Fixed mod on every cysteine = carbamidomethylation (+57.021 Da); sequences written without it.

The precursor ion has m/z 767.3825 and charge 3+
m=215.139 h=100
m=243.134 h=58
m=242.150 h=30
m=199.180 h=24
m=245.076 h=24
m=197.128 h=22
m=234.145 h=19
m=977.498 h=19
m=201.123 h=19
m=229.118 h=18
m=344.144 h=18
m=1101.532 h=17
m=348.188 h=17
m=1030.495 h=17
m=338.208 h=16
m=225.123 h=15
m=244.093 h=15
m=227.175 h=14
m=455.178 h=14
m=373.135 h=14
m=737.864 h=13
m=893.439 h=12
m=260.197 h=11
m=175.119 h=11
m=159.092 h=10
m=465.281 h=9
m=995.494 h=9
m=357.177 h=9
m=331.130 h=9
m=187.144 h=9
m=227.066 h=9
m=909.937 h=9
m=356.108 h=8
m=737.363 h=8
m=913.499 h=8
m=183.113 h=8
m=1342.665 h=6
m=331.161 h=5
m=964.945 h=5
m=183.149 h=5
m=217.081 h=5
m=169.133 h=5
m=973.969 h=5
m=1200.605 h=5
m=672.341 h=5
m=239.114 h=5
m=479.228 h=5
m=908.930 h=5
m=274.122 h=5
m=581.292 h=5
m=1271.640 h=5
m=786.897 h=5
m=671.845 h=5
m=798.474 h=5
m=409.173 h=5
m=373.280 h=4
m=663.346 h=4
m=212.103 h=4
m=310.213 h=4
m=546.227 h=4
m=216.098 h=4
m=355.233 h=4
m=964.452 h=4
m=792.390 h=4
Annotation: 234.145 is y2+; 348.188 is y3+; 479.228 is y4+; 663.346 is y6+; 792.390 is y7+; 893.439 is y8+; 1030.495 is y9+; 1101.532 is y10+; 1200.605 is y11+; 1271.640 is y12+; 671.845 is y13++; 737.363 is y14++; 786.897 is y15++; 908.930 is y17++; 243.134 is b2+; 331.161 is y3-NH3+; 964.452 is y18-NH3++; 225.123 is b2-H2O+; 338.208 is b3-H2O+; 581.292 is b5-H2O+; 215.139 is a2+; 199.180 is internal LL-CO; 201.123 is internal EV-CO; 216.098 is internal QD-CO; 217.081 is internal DE-CO; 227.066 is internal DE-H2O; 227.175 is internal LL; 229.118 is internal EV; 239.114 is internal HT; 242.150 is internal LQ; 244.093 is internal QD; 245.076 is internal DE; 274.122 is internal MAA; 344.144 is internal DEV; 355.233 is internal LLQ; 357.177 is internal LQD; 373.135 is internal QDE; 672.341 is y13++ iso1; 737.864 is y14++ iso1; 964.945 is y18-NH3++ iso1
Top candidate: ELLQDEVMAAVAHTEALMNSK 99%
Elemental formula: C97H162N26O34S2; Theoretical neutral mass: 2299.1188 Da; Matched intensity: 74%; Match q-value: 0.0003

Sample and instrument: The digestion used trypsin. Instrument used: Q Exactive. Fragmentation used: HCD.